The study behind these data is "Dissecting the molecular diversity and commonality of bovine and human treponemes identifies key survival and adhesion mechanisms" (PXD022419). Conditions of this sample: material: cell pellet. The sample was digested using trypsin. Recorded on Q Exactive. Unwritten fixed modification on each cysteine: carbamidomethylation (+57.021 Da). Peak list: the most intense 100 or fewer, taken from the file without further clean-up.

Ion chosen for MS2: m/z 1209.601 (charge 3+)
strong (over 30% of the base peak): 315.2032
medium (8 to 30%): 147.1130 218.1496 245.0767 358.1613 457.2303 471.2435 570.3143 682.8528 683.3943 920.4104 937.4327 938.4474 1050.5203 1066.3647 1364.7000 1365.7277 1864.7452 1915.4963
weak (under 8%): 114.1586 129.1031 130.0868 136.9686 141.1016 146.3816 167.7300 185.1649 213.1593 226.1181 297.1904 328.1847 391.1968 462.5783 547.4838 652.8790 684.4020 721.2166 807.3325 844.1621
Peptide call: IVDEILLGEGM[+15.9949]PQMTSM[+15.9949]TVGQPGTYQYNLIPAK - 0.30; else IVDEILLGEGMPQM[+15.9949]TSM[+15.9949]TVGQPGTYQYNLIPAK - 0.30; else IVDEILLGEGM[+15.9949]PQM[+15.9949]TSMTVGQPGTYQYNLIPAK - 0.30
Observed mass: 3625.781 Da
Identified fragments for the first candidate:
ion	m/z
y1-H2O	129.1031
y1-NH3	130.0868
y1	147.1130
a2	185.1649
b2	213.1593
y2	218.1496
PQ internal	226.1181
DE internal	245.0767
y3-H2O	297.1904
y3	315.2032
b3	328.1847
DEI internal	358.1613
YNL internal	391.1968
b4	457.2303
DEIL internal	471.2435
b5	570.3143
y12++	682.8528
b6	683.3943
b6 iso1	684.4020
y12	1364.7000